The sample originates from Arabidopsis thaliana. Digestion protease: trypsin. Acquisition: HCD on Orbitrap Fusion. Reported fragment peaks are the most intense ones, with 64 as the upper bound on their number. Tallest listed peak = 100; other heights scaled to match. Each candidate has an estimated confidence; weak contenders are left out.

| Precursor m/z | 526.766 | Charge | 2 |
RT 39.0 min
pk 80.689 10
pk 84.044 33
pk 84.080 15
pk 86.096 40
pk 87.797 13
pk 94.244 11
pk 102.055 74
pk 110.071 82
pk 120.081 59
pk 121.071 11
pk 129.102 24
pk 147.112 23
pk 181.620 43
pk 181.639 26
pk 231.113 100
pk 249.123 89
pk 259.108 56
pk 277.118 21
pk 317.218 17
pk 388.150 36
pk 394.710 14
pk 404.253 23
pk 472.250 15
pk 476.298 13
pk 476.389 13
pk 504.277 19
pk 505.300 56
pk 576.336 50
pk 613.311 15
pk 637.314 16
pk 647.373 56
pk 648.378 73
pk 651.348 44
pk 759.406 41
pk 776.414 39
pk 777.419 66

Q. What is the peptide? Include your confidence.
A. EFEAATSGLK [secure]

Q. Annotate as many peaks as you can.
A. immonium E-18 = 84.04, immonium K-17 = 84.08, immonium L/I = 86.10, a1 = 102.06, immonium F = 120.08, y1-18 = 129.10, y1 = 147.11, a2 = 249.12, b2-18 = 259.11, b2 = 277.12, y3 = 317.22, b3-18 = 388.15, y4 = 404.25, y5 = 505.30, y6 = 576.34, y7 = 647.37, y8 = 776.41

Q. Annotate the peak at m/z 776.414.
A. The signal at m/z 776.414 is annotated y8: the last 8 residues (EAATSGLK), charge 1+.

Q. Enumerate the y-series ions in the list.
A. y1, y3, y4, y5, y6, y7 and y8.